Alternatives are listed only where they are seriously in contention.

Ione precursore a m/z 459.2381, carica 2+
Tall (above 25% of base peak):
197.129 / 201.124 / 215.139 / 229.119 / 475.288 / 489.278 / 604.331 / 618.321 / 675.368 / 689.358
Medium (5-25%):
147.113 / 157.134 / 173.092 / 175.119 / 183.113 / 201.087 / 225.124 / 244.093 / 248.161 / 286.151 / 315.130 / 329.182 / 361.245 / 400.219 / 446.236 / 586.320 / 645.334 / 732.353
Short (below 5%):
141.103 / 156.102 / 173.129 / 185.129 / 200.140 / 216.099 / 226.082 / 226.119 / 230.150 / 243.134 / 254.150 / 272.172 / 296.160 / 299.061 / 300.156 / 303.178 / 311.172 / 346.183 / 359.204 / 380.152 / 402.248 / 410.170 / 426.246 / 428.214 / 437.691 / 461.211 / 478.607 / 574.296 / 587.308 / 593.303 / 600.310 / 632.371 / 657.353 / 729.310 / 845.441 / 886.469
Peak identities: 175.119 = y1+ +R; 303.178 = y2+ +Q; 402.248 = y3+ +V; 489.278 = y4+ +S; 618.321 = y5+ +E; 689.358 = y6+ +A; 229.119 = b2+ +DL; 300.156 = b3+ +A; 286.151 = y2-NH3+; 600.310 = y5-H2O+; 201.124 = a2+
What it could be:
1) DLAESVQR: very strong, 99%
Formula: C37H64N12O15
Matched intensity: 35%
Backbone bonds with an ion: 6 of 7
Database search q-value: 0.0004
From protein: Threonine--tRNA ligase, mitochondrial (Tars2, Q3UQ84)
Protein positions: 700-707
Taxon: Mus musculus
Neutral mass: 916.462 Da
Order taken from the database: D1-L2

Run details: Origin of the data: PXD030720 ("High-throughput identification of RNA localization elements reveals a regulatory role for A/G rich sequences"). Sample: Mus musculus. Conditions of this sample: material: RNA pull-down eluate from differentiated neuronal cell lysate; extract: desthiobiotinylated RNA affinity purification. Digestion: trypsin. Instrument for these spectra: Q Exactive HF. Multiply charged fragments may be listed at their singly charged m/z, since the data were charge-deconvoluted.